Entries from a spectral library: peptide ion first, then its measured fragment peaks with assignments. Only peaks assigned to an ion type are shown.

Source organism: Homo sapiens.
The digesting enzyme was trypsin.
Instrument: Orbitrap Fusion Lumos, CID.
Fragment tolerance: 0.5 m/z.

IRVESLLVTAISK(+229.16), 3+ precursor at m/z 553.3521
288.66	5	y3(2+)
376.30	82	y1
377.29	7	y1 13C
455.96	3	b8(2+)
463.31	75	y2
464.29	8	y2 13C
506.47	10	b9(2+)
532.97	59	b10-18(2+)
541.80	52	b10(2+)
547.32	9	parent-18(3+)
576.41	39	y3
577.42	6	y3 13C
589.50	13	b11-18(2+)
598.35	73	b11(2+)
632.97	23	b12-18(2+)
641.83	100	b12(2+)
647.38	4	y4
811.47	4	b7
910.59	4	b8
911.57	2	b8 13C
1082.66	7	b10
1083.70	3	b10 13C
Match probability: 0.99

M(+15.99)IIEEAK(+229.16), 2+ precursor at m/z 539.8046
233.10	29	a2
261.09	31	b2
346.08	4	a3
374.19	67	b3
375.20	11	b3 13C
376.22	76	y1
377.23	8	y1 13C
447.28	66	y2
448.23	11	y2 13C
503.25	22	b4
504.25	5	b4 13C
530.90	36	parent-18(2+)
576.26	49	y3
577.21	10	y3 13C
614.17	3	b5-18
632.28	25	b5
633.24	6	b5 13C
675.28	4	a6
685.35	3	b6-18
687.28	4	y4-18
703.28	27	b6
704.22	9	b6 13C
705.31	100	y4
706.34	25	y4 13C
818.44	68	y5
819.41	16	y5 13C
Match probability: 0.90
Other candidates: M(+15.99)LLEEAK(+229.16) 0.05

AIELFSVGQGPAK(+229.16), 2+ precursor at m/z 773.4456
376.27	23	y1
544.38	53	y3
574.34	13	b5
601.35	100	y4
602.33	15	y4 13C
661.32	21	b6
712.42	9	y5-17
742.34	42	b7-18
743.37	12	b7-18 13C
760.42	23	b7
761.54	14	b7 13C
764.50	47	parent-18(2+)
786.49	86	y6
787.42	14	y6 13C
799.38	10	b8-18
885.54	34	y7
886.50	10	y7 13C
927.53	13	b9-18
945.47	36	b9
946.56	8	b9 13C
972.51	23	y8
984.48	8	b10-18
1002.57	30	b10
1003.58	13	b10 13C
Match probability: 0.99

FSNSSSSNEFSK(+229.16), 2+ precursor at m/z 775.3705
331.04	6	b3-18
376.21	38	y1
418.15	6	b4-18
436.15	9	b4
463.25	96	y2
464.24	13	y2 13C
505.25	14	b5-18 or y7-18(2+)
592.18	12	b6-18
610.31	95	y3
611.24	13	y3 13C
658.36	31	y10(2+)
697.22	7	b7
739.40	51	y4
740.45	17	y4 13C
766.65	54	parent-18(2+)
853.41	47	y5
854.30	11	y5 13C
922.47	13	y6-18
923.38	29	y6-17 or b9-17
940.44	82	y6
941.36	19	y6 13C
1027.49	100	y7
1028.42	21	y7 13C
1070.40	17	b10-17
1087.38	15	b10
1088.35	6	b10 13C
1114.57	47	y8
1115.58	10	y8 13C
1156.34	8	b11-18
1174.54	11	b11
1201.64	23	y9
Match probability: 0.99